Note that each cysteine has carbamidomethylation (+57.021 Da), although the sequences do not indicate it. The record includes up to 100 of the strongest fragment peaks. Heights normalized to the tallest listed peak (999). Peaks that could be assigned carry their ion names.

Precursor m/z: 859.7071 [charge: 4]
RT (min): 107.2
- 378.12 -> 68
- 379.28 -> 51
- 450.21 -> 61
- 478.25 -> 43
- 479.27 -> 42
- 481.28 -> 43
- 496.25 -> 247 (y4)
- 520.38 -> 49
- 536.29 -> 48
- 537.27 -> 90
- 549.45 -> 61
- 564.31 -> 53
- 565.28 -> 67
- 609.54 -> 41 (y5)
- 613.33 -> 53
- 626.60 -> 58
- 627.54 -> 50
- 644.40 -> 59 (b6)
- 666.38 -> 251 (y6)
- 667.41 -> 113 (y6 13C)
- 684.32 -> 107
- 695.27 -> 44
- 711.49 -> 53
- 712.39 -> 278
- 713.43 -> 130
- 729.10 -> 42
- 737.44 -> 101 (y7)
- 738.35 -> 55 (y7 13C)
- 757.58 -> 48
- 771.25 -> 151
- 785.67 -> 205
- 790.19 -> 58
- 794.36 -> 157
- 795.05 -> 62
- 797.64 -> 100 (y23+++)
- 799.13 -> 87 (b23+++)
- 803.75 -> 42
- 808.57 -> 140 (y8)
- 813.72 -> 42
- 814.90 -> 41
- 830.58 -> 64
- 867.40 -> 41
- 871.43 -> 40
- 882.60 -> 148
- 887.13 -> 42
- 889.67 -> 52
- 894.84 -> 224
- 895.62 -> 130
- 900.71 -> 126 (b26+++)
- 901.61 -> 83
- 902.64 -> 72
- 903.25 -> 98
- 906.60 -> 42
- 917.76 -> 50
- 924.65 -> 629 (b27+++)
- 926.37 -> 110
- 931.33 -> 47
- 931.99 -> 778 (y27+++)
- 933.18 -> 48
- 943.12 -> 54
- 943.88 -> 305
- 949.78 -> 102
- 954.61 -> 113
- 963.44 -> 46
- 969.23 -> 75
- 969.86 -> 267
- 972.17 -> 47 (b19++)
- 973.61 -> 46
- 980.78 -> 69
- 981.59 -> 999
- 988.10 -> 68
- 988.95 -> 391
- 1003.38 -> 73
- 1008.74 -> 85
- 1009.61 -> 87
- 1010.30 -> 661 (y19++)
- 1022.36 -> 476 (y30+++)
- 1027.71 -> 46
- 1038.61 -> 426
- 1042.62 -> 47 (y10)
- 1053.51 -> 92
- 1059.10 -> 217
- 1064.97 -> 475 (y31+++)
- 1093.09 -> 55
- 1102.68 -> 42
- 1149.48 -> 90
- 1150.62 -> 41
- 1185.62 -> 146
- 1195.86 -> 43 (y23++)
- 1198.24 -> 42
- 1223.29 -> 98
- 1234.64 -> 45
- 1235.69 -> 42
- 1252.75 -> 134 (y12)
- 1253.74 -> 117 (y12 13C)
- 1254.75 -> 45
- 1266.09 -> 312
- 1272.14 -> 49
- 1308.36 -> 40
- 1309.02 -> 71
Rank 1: MIQTGISSIDGLNSIARGQKIPIFSAAGLPHNE
Certainty: 99%
Alternative assignments: none close
Mods: none | Theoretical neutral mass: 3434.7980 Da | Protein: V-type proton ATPase subunit B (vma2, P31411) | Order not fixed by the main ion series: M1-I2, T4-I6, S7-D10, G11-S14, I15-Q19, K20-I21, P22-I23, F24-S25, P30-E33

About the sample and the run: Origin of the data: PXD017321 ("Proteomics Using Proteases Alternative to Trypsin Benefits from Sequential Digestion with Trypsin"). Sample source (organism): Schizosaccharomyces pombe OY26. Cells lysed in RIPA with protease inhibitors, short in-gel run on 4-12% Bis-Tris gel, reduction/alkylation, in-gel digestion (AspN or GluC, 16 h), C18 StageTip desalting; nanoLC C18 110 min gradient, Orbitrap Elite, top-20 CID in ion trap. Sample details: strain: oy26; material: whole cell lysate; extract: in-gel digest with GluC. The sample was digested using Glu-C. The instrument in this experiment was LTQ Orbitrap Elite; ions were fragmented by CID. MS2 resolution: low (0.5 m/z tolerance).